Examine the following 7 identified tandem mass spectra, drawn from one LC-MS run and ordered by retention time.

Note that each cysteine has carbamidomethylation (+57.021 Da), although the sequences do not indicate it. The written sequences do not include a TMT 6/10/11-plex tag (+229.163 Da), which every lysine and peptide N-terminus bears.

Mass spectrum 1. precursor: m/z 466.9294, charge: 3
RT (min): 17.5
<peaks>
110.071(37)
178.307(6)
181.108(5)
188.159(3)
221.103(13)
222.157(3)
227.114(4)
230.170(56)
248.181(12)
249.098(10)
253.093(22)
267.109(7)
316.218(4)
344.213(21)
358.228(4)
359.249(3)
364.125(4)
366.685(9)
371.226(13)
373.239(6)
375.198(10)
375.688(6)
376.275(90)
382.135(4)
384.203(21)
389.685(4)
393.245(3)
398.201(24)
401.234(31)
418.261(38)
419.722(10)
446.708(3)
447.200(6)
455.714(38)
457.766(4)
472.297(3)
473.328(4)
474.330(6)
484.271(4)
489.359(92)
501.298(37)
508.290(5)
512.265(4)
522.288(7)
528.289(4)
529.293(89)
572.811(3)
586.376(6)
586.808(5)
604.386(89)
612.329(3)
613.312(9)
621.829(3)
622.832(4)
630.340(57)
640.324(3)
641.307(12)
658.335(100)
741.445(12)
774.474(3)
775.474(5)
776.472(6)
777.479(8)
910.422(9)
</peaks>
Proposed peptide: NGQEHDIK (confidence 99%)
Modifications: only the fixed ones | Chemical formula: C54[13C]8H101N15[15N]2O19 | Explained intensity: 79% | Organism: Mus musculus | Order not fixed by the main ion series: none
Matched peaks:
<peaks>
110.071(37) (imm(H))
178.307(6) (unassigned)
181.108(5) (unassigned)
188.159(3) (unassigned)
221.103(13) (unassigned)
222.157(3) (unassigned)
227.114(4) (unassigned)
230.170(56) (cleaved tag)
248.181(12) (unassigned)
249.098(10) (internal EH-H2O)
253.093(22) (internal HD)
267.109(7) (internal EH)
316.218(4) (a1)
344.213(21) (b1)
358.228(4) (unassigned)
359.249(3) (y1-NH3)
364.125(4) (internal EHD-H2O)
366.685(9) (unassigned)
371.226(13) (y4++)
373.239(6) (a2)
375.198(10) (unassigned)
375.688(6) (unassigned)
376.275(90) (y1)
382.135(4) (internal EHD)
384.203(21) (unassigned)
389.685(4) (b5-NH3++)
393.245(3) (unassigned)
398.201(24) (b5++)
401.234(31) (b2)
418.261(38) (unassigned)
419.722(10) (unassigned)
446.708(3) (b6-H2O++)
447.200(6) (b6-NH3++)
455.714(38) (b6++)
457.766(4) (unassigned)
472.297(3) (unassigned)
473.328(4) (unassigned)
474.330(6) (unassigned)
484.271(4) (unassigned)
489.359(92) (y2)
501.298(37) (a3)
508.290(5) (unassigned)
512.265(4) (unassigned)
522.288(7) (unassigned)
528.289(4) (y7++)
529.293(89) (b3)
572.811(3) (unassigned)
586.376(6) (y3-H2O)
586.808(5) (unassigned)
604.386(89) (y3)
612.329(3) (unassigned)
613.312(9) (unassigned)
621.829(3) (unassigned)
622.832(4) (unassigned)
630.340(57) (a4)
640.324(3) (b4-H2O)
641.307(12) (b4-NH3)
658.335(100) (b4)
741.445(12) (y4)
774.474(3) (unassigned)
775.474(5) (unassigned)
776.472(6) (unassigned)
777.479(8) (unassigned)
910.422(9) (b6)
</peaks>

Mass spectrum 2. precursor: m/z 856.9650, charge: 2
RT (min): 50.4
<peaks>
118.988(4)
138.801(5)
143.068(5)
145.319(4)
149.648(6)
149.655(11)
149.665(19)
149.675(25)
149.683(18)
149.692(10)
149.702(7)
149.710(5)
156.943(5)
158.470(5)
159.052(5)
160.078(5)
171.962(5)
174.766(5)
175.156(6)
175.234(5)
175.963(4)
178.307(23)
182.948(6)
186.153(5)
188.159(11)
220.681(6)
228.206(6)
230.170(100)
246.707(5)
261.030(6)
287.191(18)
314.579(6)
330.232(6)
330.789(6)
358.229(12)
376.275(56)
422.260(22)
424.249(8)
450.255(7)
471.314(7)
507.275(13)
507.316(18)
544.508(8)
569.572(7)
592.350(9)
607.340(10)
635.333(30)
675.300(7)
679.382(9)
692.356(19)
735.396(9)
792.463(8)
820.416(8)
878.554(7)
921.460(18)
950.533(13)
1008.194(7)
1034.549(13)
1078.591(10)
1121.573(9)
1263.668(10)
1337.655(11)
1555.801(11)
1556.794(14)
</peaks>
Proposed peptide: GYGQGAGTLSTDK (confidence 99%)
Modifications: only the fixed ones | Chemical formula: C68[13C]8H123N17[15N]2O25 | Explained intensity: 52% | Organism: Mus musculus | Order not fixed by the main ion series: T11-D12
Matched peaks:
<peaks>
118.988(4) (unassigned)
138.801(5) (unassigned)
143.068(5) (unassigned)
145.319(4) (unassigned)
149.648(6) (unassigned)
149.655(11) (unassigned)
149.665(19) (unassigned)
149.675(25) (unassigned)
149.683(18) (unassigned)
149.692(10) (unassigned)
149.702(7) (unassigned)
149.710(5) (unassigned)
156.943(5) (unassigned)
158.470(5) (unassigned)
159.052(5) (unassigned)
160.078(5) (unassigned)
171.962(5) (unassigned)
174.766(5) (unassigned)
175.156(6) (unassigned)
175.234(5) (unassigned)
175.963(4) (unassigned)
178.307(23) (unassigned)
182.948(6) (unassigned)
186.153(5) (unassigned)
188.159(11) (unassigned)
220.681(6) (unassigned)
228.206(6) (unassigned)
230.170(100) (cleaved tag)
246.707(5) (unassigned)
261.030(6) (unassigned)
287.191(18) (b1)
314.579(6) (unassigned)
330.232(6) (unassigned)
330.789(6) (unassigned)
358.229(12) (unassigned)
376.275(56) (y1)
422.260(22) (a2)
424.249(8) (unassigned)
450.255(7) (b2)
471.314(7) (unassigned)
507.275(13) (b3)
507.316(18) (unassigned)
544.508(8) (unassigned)
569.572(7) (unassigned)
592.350(9) (y3)
607.340(10) (a4)
635.333(30) (b4)
675.300(7) (unassigned)
679.382(9) (y4)
692.356(19) (b5)
735.396(9) (unassigned)
792.463(8) (y5)
820.416(8) (b7)
878.554(7) (unassigned)
921.460(18) (b8)
950.533(13) (y7)
1008.194(7) (unassigned)
1034.549(13) (b9)
1078.591(10) (y9)
1121.573(9) (b10)
1263.668(10) (y11)
1337.655(11) (b12)
1555.801(11) (unassigned)
1556.794(14) (unassigned)
</peaks>

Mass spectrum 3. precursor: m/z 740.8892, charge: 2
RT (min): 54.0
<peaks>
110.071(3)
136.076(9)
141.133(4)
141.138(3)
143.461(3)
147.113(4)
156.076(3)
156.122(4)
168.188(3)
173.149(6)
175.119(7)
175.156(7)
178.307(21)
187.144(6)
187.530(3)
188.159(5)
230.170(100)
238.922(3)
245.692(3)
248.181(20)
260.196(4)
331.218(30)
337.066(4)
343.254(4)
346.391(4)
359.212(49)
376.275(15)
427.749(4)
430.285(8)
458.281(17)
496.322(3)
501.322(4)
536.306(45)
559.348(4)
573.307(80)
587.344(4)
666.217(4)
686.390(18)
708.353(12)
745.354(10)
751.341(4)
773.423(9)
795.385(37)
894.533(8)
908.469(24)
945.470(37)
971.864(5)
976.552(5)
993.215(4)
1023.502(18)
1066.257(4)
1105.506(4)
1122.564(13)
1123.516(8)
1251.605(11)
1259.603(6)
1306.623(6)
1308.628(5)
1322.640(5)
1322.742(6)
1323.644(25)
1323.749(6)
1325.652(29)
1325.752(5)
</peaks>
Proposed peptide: EVDISGDCK (confidence 99%)
Modifications: only the fixed ones | Chemical formula: C56[13C]8H107N13[15N]2O22S | Explained intensity: 63% | Organism: Mus musculus | Order not fixed by the main ion series: G6-D7
Matched peaks:
<peaks>
110.071(3) (unassigned)
136.076(9) (unassigned)
141.133(4) (unassigned)
141.138(3) (unassigned)
143.461(3) (unassigned)
147.113(4) (unassigned)
156.076(3) (unassigned)
156.122(4) (unassigned)
168.188(3) (unassigned)
173.149(6) (unassigned)
175.119(7) (unassigned)
175.156(7) (unassigned)
178.307(21) (unassigned)
187.144(6) (unassigned)
187.530(3) (unassigned)
188.159(5) (unassigned)
230.170(100) (cleaved tag)
238.922(3) (unassigned)
245.692(3) (unassigned)
248.181(20) (unassigned)
260.196(4) (unassigned)
331.218(30) (a1)
337.066(4) (unassigned)
343.254(4) (unassigned)
346.391(4) (unassigned)
359.212(49) (b1)
376.275(15) (y1)
427.749(4) (unassigned)
430.285(8) (a2)
458.281(17) (b2)
496.322(3) (unassigned)
501.322(4) (unassigned)
536.306(45) (y2)
559.348(4) (unassigned)
573.307(80) (b3)
587.344(4) (unassigned)
666.217(4) (unassigned)
686.390(18) (b4)
708.353(12) (y4)
745.354(10) (unassigned)
751.341(4) (unassigned)
773.423(9) (b5)
795.385(37) (y5)
894.533(8) (unassigned)
908.469(24) (y6)
945.470(37) (b7)
971.864(5) (unassigned)
976.552(5) (unassigned)
993.215(4) (unassigned)
1023.502(18) (y7)
1066.257(4) (unassigned)
1105.506(4) (b8)
1122.564(13) (y8)
1123.516(8) (unassigned)
1251.605(11) (unassigned)
1259.603(6) (unassigned)
1306.623(6) (unassigned)
1308.628(5) (unassigned)
1322.640(5) (unassigned)
1322.742(6) (unassigned)
1323.644(25) (unassigned)
1323.749(6) (unassigned)
1325.652(29) (unassigned)
1325.752(5) (unassigned)
</peaks>

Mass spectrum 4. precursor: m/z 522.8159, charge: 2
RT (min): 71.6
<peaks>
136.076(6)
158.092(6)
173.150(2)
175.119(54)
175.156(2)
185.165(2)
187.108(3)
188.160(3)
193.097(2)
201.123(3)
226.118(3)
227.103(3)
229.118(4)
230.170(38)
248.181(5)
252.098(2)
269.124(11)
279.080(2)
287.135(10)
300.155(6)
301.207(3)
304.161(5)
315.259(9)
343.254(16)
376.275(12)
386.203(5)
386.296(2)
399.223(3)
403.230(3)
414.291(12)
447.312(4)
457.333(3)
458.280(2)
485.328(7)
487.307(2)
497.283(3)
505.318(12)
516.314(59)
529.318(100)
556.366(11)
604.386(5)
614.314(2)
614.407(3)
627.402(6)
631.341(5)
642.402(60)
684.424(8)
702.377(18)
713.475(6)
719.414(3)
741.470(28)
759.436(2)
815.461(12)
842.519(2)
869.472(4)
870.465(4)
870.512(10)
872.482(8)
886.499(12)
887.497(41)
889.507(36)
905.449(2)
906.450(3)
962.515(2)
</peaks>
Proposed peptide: LADLVER (confidence 99%)
Modifications: only the fixed ones | Chemical formula: C43[13C]4H82N11[15N]O14 | Explained intensity: 65% | Order not fixed by the main ion series: none
Matched peaks:
<peaks>
136.076(6) (unassigned)
158.092(6) (y1-NH3)
173.150(2) (unassigned)
175.119(54) (y1)
175.156(2) (unassigned)
185.165(2) (unassigned)
187.108(3) (unassigned)
188.160(3) (unassigned)
193.097(2) (unassigned)
201.123(3) (internal DL-CO)
226.118(3) (unassigned)
227.103(3) (unassigned)
229.118(4) (internal DL)
230.170(38) (cleaved tag)
248.181(5) (unassigned)
252.098(2) (unassigned)
269.124(11) (unassigned)
279.080(2) (unassigned)
287.135(10) (y2-NH3)
300.155(6) (internal ADL)
301.207(3) (unassigned)
304.161(5) (y2)
315.259(9) (a1)
343.254(16) (b1)
376.275(12) (unassigned)
386.203(5) (y3-NH3)
386.296(2) (a2)
399.223(3) (internal ADLV)
403.230(3) (y3)
414.291(12) (b2)
447.312(4) (unassigned)
457.333(3) (unassigned)
458.280(2) (unassigned)
485.328(7) (unassigned)
487.307(2) (unassigned)
497.283(3) (unassigned)
505.318(12) (unassigned)
516.314(59) (y4)
529.318(100) (b3)
556.366(11) (unassigned)
604.386(5) (unassigned)
614.314(2) (y5-NH3)
614.407(3) (a4)
627.402(6) (unassigned)
631.341(5) (y5)
642.402(60) (b4)
684.424(8) (unassigned)
702.377(18) (y6)
713.475(6) (a5)
719.414(3) (unassigned)
741.470(28) (b5)
759.436(2) (unassigned)
815.461(12) (unassigned)
842.519(2) (a6)
869.472(4) (unassigned)
870.465(4) (unassigned)
870.512(10) (b6)
872.482(8) (unassigned)
886.499(12) (unassigned)
887.497(41) (unassigned)
889.507(36) (unassigned)
905.449(2) (unassigned)
906.450(3) (unassigned)
962.515(2) (unassigned)
</peaks>

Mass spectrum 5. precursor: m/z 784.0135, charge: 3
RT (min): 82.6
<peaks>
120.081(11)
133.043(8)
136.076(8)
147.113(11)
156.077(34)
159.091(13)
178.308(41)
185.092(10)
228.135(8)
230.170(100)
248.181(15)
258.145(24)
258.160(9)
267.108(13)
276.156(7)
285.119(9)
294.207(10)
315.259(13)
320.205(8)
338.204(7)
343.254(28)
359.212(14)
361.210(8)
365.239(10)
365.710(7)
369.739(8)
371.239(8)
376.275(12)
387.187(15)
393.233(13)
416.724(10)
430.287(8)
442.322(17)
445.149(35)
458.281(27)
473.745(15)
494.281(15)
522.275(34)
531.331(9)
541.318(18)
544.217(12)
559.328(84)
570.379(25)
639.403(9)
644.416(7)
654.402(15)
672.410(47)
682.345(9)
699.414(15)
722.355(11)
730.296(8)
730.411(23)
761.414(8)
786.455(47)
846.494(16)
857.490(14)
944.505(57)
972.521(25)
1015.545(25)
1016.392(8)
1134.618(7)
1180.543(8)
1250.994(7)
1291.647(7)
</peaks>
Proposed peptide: EVTINADTTCGNDWVCEH (confidence 99%)
Modifications: only the fixed ones | Chemical formula: C94[13C]4H149N26[15N]O36S2 | Explained intensity: 48% | Order not fixed by the main ion series: T8-C10, G11-D13
Matched peaks:
<peaks>
120.081(11) (unassigned)
133.043(8) (imm(C(cam)))
136.076(8) (unassigned)
147.113(11) (unassigned)
156.077(34) (y1)
159.091(13) (imm(W))
178.308(41) (unassigned)
185.092(10) (unassigned)
228.135(8) (unassigned)
230.170(100) (cleaved tag)
248.181(15) (unassigned)
258.145(24) (unassigned)
258.160(9) (unassigned)
267.108(13) (y2-H2O)
276.156(7) (unassigned)
285.119(9) (y2)
294.207(10) (unassigned)
315.259(13) (unassigned)
320.205(8) (unassigned)
338.204(7) (unassigned)
343.254(28) (unassigned)
359.212(14) (b1)
361.210(8) (unassigned)
365.239(10) (unassigned)
365.710(7) (unassigned)
369.739(8) (unassigned)
371.239(8) (unassigned)
376.275(12) (unassigned)
387.187(15) (unassigned)
393.233(13) (unassigned)
416.724(10) (unassigned)
430.287(8) (a2)
442.322(17) (unassigned)
445.149(35) (y3)
458.281(27) (b2)
473.745(15) (unassigned)
494.281(15) (unassigned)
522.275(34) (unassigned)
531.331(9) (a3)
541.318(18) (b3-H2O)
544.217(12) (y4)
559.328(84) (b3)
570.379(25) (unassigned)
639.403(9) (unassigned)
644.416(7) (a4)
654.402(15) (b4-H2O)
672.410(47) (b4)
682.345(9) (unassigned)
699.414(15) (unassigned)
722.355(11) (unassigned)
730.296(8) (y5)
730.411(23) (unassigned)
761.414(8) (unassigned)
786.455(47) (b5)
846.494(16) (unassigned)
857.490(14) (b6)
944.505(57) (unassigned)
972.521(25) (b7)
1015.545(25) (unassigned)
1016.392(8) (y8)
1134.618(7) (unassigned)
1180.543(8) (unassigned)
1250.994(7) (unassigned)
1291.647(7) (unassigned)
</peaks>

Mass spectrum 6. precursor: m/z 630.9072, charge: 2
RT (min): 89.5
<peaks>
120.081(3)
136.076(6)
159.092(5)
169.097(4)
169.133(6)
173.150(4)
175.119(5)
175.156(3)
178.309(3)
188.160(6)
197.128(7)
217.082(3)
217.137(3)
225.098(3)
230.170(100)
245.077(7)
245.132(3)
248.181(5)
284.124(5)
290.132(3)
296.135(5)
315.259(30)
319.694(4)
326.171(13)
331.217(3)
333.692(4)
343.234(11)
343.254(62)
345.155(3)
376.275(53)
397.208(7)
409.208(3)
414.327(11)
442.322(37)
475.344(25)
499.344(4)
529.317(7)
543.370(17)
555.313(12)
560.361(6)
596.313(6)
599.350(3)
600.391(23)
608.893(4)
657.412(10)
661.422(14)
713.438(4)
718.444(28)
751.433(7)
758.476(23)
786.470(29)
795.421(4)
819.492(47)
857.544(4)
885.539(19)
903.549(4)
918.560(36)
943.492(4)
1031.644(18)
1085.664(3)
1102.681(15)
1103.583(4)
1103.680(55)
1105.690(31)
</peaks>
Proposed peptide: LVTGWVK (confidence 99%)
Modifications: only the fixed ones | Chemical formula: C55[13C]8H103N11[15N]2O13 | Explained intensity: 63% | Organism: Mus musculus | Order not fixed by the main ion series: none
Matched peaks:
<peaks>
120.081(3) (unassigned)
136.076(6) (unassigned)
159.092(5) (imm(W))
169.097(4) (unassigned)
169.133(6) (unassigned)
173.150(4) (unassigned)
175.119(5) (unassigned)
175.156(3) (unassigned)
178.309(3) (unassigned)
188.160(6) (unassigned)
197.128(7) (unassigned)
217.082(3) (unassigned)
217.137(3) (unassigned)
225.098(3) (unassigned)
230.170(100) (cleaved tag)
245.077(7) (unassigned)
245.132(3) (unassigned)
248.181(5) (unassigned)
284.124(5) (unassigned)
290.132(3) (unassigned)
296.135(5) (unassigned)
315.259(30) (a1)
319.694(4) (unassigned)
326.171(13) (unassigned)
331.217(3) (unassigned)
333.692(4) (unassigned)
343.234(11) (unassigned)
343.254(62) (b1)
345.155(3) (internal TGW)
376.275(53) (y1)
397.208(7) (unassigned)
409.208(3) (unassigned)
414.327(11) (a2)
442.322(37) (b2)
475.344(25) (y2)
499.344(4) (unassigned)
529.317(7) (unassigned)
543.370(17) (b3)
555.313(12) (unassigned)
560.361(6) (unassigned)
596.313(6) (unassigned)
599.350(3) (unassigned)
600.391(23) (b4)
608.893(4) (unassigned)
657.412(10) (unassigned)
661.422(14) (y3)
713.438(4) (unassigned)
718.444(28) (y4)
751.433(7) (unassigned)
758.476(23) (a5)
786.470(29) (b5)
795.421(4) (unassigned)
819.492(47) (y5)
857.544(4) (a6)
885.539(19) (b6)
903.549(4) (unassigned)
918.560(36) (y6)
943.492(4) (unassigned)
1031.644(18) (unassigned)
1085.664(3) (unassigned)
1102.681(15) (unassigned)
1103.583(4) (unassigned)
1103.680(55) (unassigned)
1105.690(31) (unassigned)
</peaks>

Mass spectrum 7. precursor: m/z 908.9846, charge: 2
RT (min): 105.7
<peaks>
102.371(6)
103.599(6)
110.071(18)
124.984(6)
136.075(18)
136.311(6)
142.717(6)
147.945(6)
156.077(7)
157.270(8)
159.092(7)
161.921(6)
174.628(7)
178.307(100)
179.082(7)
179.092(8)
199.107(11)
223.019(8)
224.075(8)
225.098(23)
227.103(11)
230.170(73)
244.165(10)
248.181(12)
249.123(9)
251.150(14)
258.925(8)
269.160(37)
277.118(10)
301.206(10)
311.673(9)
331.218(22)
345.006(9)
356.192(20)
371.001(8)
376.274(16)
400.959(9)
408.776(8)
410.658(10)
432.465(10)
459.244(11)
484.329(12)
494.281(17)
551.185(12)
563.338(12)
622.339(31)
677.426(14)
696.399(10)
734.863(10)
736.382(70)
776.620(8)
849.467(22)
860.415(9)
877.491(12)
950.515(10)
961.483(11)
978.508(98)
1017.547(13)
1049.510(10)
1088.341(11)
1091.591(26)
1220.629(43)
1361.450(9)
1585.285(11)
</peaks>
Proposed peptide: TYQNLEIELQSHL (confidence 99%)
Modifications: only the fixed ones | Chemical formula: C78[13C]4H130N19[15N]O26 | Explained intensity: 51% | Organism: Mus musculus | Order not fixed by the main ion series: L9-Q10, H12-L13
Matched peaks:
<peaks>
102.371(6) (unassigned)
103.599(6) (unassigned)
110.071(18) (imm(H))
124.984(6) (unassigned)
136.075(18) (imm(Y))
136.311(6) (unassigned)
142.717(6) (unassigned)
147.945(6) (unassigned)
156.077(7) (unassigned)
157.270(8) (unassigned)
159.092(7) (unassigned)
161.921(6) (unassigned)
174.628(7) (unassigned)
178.307(100) (unassigned)
179.082(7) (unassigned)
179.092(8) (unassigned)
199.107(11) (unassigned)
223.019(8) (unassigned)
224.075(8) (unassigned)
225.098(23) (internal SH)
227.103(11) (unassigned)
230.170(73) (cleaved tag)
244.165(10) (unassigned)
248.181(12) (unassigned)
249.123(9) (unassigned)
251.150(14) (y2-H2O)
258.925(8) (unassigned)
269.160(37) (y2)
277.118(10) (unassigned)
301.206(10) (unassigned)
311.673(9) (unassigned)
331.218(22) (b1)
345.006(9) (unassigned)
356.192(20) (y3)
371.001(8) (unassigned)
376.274(16) (unassigned)
400.959(9) (unassigned)
408.776(8) (unassigned)
410.658(10) (unassigned)
432.465(10) (unassigned)
459.244(11) (unassigned)
484.329(12) (unassigned)
494.281(17) (b2)
551.185(12) (unassigned)
563.338(12) (unassigned)
622.339(31) (b3)
677.426(14) (unassigned)
696.399(10) (unassigned)
734.863(10) (unassigned)
736.382(70) (b4)
776.620(8) (unassigned)
849.467(22) (b5)
860.415(9) (unassigned)
877.491(12) (unassigned)
950.515(10) (a6)
961.483(11) (b6-NH3)
978.508(98) (b6)
1017.547(13) (unassigned)
1049.510(10) (unassigned)
1088.341(11) (unassigned)
1091.591(26) (b7)
1220.629(43) (b8)
1361.450(9) (unassigned)
1585.285(11) (unassigned)
</peaks>

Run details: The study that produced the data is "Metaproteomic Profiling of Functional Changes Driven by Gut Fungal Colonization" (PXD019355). The biological source of the sample is Mus musculus. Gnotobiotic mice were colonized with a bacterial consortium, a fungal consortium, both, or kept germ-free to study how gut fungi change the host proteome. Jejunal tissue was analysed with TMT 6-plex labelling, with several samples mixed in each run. The sample was digested using trypsin. Run on Orbitrap Fusion Lumos, fragmented with HCD.